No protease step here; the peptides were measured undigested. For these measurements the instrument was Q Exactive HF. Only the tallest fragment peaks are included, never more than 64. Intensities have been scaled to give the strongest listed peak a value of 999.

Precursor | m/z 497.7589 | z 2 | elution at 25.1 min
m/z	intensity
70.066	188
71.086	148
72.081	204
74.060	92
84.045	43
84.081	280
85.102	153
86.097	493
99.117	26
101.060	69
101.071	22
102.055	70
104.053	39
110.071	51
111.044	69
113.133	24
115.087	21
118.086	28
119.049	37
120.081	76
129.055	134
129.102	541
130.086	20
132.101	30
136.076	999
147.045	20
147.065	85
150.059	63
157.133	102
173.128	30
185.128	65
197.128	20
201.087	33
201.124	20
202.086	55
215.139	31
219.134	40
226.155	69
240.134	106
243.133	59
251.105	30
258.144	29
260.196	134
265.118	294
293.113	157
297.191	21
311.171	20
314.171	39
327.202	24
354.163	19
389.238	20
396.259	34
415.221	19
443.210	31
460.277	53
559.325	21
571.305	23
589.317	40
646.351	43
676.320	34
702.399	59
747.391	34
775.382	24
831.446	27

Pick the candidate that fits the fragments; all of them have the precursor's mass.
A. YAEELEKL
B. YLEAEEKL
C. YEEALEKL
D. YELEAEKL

D = YELEAEKL.

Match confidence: 99%
Matched peaks:
imm E-H2O: 84.045
imm K-NH3: 84.081
imm L/I: 86.097
imm E: 102.055
y1: 132.101
imm Y: 136.076
y2: 260.196
a2: 265.118
b2: 293.113
int LEA: 314.171
y3: 389.238
int ELEA: 443.210
y4: 460.277
y5-H2O: 571.305
y5: 589.317
y6: 702.399
y7: 831.446